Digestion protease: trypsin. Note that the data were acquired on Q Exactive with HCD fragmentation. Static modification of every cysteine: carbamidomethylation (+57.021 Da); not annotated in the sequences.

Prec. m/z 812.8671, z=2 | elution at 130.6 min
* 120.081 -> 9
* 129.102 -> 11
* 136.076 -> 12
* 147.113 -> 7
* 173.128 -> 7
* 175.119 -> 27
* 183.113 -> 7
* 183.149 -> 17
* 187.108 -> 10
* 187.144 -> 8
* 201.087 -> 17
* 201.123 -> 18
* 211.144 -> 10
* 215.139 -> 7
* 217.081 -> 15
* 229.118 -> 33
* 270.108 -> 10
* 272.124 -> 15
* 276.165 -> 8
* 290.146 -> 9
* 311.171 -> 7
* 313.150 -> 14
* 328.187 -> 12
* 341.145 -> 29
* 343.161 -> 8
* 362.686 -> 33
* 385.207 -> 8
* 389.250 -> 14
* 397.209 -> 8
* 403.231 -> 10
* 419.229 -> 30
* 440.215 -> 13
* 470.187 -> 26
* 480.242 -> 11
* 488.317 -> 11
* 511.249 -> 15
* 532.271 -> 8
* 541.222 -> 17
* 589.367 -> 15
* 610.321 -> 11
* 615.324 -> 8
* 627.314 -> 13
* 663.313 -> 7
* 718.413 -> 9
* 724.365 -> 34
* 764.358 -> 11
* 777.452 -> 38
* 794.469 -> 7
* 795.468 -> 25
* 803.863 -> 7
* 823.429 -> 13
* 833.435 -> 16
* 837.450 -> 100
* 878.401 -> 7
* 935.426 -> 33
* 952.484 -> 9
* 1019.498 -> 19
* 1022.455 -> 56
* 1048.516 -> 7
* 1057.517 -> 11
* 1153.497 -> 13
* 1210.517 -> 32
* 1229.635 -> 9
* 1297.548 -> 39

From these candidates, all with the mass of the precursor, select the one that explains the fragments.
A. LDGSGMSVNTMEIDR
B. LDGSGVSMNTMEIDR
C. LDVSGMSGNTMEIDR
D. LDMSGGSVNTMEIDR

LDVSGMSGNTMEIDR (C).

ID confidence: 99%
Peak annotations:
175.119  y1
201.123  a2
229.118  b2
290.146  y2
328.187  b3
397.209  b4-H2O
403.231  y3
532.271  y4
663.313  y5
764.358  y6
803.863  parent-H2O++
878.401  y7
935.426  y8
1022.455  y9
1153.497  y10
1210.517  y11
1297.548  y12